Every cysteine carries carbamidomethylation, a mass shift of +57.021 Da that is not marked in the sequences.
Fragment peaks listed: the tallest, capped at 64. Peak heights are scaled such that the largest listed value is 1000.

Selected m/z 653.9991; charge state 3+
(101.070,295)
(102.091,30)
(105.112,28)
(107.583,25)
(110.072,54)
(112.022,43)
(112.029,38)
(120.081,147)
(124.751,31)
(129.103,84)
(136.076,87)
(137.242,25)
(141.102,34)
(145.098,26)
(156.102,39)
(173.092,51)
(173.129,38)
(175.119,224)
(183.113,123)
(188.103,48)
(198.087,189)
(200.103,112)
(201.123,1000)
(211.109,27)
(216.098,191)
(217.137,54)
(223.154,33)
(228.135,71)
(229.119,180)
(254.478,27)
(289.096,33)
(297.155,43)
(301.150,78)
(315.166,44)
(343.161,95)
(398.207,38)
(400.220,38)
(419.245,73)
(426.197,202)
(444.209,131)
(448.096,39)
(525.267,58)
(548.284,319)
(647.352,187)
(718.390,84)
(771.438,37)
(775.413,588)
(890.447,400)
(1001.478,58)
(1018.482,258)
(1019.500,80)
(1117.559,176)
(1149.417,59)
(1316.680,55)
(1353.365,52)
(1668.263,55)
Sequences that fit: {"DINTVTAQVQDGAVEMLR": 0.99}
Modifications: none; Precursor error: +1.2 ppm; Intensity explained: 79%; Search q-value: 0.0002; Order not fixed by the main ion series: D1-I2, V5-T6, A7-Q8, M16-L17
Peaks accounted for: y1 at 175.12; y3 at 419.25; y4 at 548.28; y5 at 647.35; y6 at 718.39; y7 at 775.41; y8 at 890.45; y9 at 1018.48; y10 at 1117.56; y12 at 1316.68; b2 at 229.12; b3 at 343.16; b4 at 444.21; y9-NH3 at 1001.48; b2-H2O at 211.11; b4-H2O at 426.20; b5-H2O at 525.27; a2 at 201.12; a3 at 315.17; internal TA-CO at 145.10; internal TA at 173.09; internal NT-CO at 188.10; internal NT-H2O at 198.09; internal AQ at 200.10; internal NT at 216.10; internal IN at 228.14; internal TAQ at 301.15; internal VTAQ at 400.22; immonium Q at 101.07

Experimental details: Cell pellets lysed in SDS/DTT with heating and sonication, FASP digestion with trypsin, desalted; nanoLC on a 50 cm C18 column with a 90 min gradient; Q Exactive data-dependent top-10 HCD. Conditions of this sample: organism: Treponema pedis; material: cell pellet. The digestion used trypsin. Instrument for these spectra: Q Exactive.